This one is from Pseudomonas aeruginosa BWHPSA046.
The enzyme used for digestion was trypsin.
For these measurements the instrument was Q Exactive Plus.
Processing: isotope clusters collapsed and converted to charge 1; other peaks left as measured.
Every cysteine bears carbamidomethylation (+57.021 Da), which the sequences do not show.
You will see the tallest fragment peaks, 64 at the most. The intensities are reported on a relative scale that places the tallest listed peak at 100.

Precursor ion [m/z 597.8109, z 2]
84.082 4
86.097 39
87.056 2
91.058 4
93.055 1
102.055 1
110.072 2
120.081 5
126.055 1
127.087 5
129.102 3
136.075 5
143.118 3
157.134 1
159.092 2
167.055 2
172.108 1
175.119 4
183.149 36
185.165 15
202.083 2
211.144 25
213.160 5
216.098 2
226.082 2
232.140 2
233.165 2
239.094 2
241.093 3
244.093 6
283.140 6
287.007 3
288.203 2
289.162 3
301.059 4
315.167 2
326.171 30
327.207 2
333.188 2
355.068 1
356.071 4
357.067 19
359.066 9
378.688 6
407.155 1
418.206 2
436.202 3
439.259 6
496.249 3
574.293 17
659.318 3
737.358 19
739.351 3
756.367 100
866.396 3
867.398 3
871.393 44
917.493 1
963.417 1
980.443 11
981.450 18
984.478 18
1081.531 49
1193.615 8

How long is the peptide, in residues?
10 residues long.

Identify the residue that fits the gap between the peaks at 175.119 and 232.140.
A gap of 57.021 fits glycine (G), residue mass 57.021.

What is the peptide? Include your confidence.
IPIDPYYTGR
How sure: 99%

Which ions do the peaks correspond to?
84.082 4 n/a
86.097 39 immonium L/I
87.056 2 n/a
91.058 4 n/a
93.055 1 n/a
102.055 1 n/a
110.072 2 n/a
120.081 5 n/a
126.055 1 n/a
127.087 5 n/a
129.102 3 n/a
136.075 5 immonium Y
143.118 3 n/a
157.134 1 n/a
159.092 2 n/a
167.055 2 n/a
172.108 1 n/a
175.119 4 y1
183.149 36 a2
185.165 15 n/a
202.083 2 n/a
211.144 25 b2
213.160 5 n/a
216.098 2 n/a
226.082 2 n/a
232.140 2 y2
233.165 2 n/a
239.094 2 n/a
241.093 3 n/a
244.093 6 n/a
283.140 6 n/a
287.007 3 n/a
288.203 2 n/a
289.162 3 n/a
301.059 4 n/a
315.167 2 n/a
326.171 30 internal-PID
327.207 2 n/a
333.188 2 y3
355.068 1 n/a
356.071 4 n/a
357.067 19 n/a
359.066 9 n/a
378.688 6 y6^2
407.155 1 n/a
418.206 2 n/a
436.202 3 y7^2
439.259 6 b4
496.249 3 y4
574.293 17 n/a
659.318 3 y5
737.358 19 n/a
739.351 3 n/a
756.367 100 y6
866.396 3 n/a
867.398 3 n/a
871.393 44 y7
917.493 1 n/a
963.417 1 n/a
980.443 11 n/a
981.450 18 n/a
984.478 18 y8
1081.531 49 y9
1193.615 8 n/a

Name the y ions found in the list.
y1, y2, y3, y4, y5, y6, y7, y8 and y9.

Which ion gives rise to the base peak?
Ion y6 is the peak at m/z 756.367: the last 6 residues (PYYTGR), charge 1+.